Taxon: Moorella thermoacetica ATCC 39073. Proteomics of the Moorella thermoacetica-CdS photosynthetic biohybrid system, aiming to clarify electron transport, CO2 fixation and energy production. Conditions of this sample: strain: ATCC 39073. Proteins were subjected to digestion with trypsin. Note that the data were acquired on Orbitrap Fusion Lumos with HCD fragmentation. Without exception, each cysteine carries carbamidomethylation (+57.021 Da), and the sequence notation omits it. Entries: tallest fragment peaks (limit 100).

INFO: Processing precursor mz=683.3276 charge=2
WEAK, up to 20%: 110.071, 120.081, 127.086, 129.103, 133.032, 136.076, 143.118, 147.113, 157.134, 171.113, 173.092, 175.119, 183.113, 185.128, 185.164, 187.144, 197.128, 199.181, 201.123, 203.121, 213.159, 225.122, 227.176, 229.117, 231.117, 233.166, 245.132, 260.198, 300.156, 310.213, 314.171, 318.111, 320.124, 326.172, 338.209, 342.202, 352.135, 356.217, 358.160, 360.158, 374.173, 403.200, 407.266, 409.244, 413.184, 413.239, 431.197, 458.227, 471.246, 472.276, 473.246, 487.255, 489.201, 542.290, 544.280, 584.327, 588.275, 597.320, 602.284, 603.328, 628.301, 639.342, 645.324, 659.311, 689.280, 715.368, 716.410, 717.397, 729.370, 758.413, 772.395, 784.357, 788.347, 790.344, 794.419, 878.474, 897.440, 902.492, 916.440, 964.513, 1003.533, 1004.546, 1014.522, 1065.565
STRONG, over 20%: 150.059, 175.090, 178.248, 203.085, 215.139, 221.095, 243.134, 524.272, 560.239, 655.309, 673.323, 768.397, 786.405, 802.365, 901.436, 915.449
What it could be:
1. ELIADMIEVMAM [firm]
Theoretical neutral mass: 1364.6390 Da
Mass error: +1.2 ppm
Intensity explained: 59%
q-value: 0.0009
Neutral mass: 1364.641 Da
Termini: one end was not made by the enzyme
Ions assigned: 150.059: y1; 221.095: y2; 673.323: b6; 915.449: b8; 243.134: b2; 215.139: a2; 524.272: b5-H2O; 786.405: b7; 655.309: b6-H2O; 203.085: y2-H2O; 768.397: b7-H2O; 1014.522: b9; 431.197: int. IADM; 489.201: int. DMIE; 300.156: int. IAD; 338.209: b3-H2O; 374.173: int. MIE; 342.202: int. IEV; 229.117: int. EV; 356.217: b3; 897.440: b8-H2O; 360.158: int. DMI; 352.135: y3; 318.111: int. ADM; 225.122: b2-H2O; 201.123: int. EV-CO; 231.117: int. VM; 199.181: int. LI-CO; 413.239: int. LIAD; 473.246: int. MIEV; 227.176: int. LI; 645.324: a6; 203.121: int. VM-CO; 185.128: int. IA; 245.132: int. MI; 409.244: b4-H2O; 157.134: int. IA-CO; 758.413: a7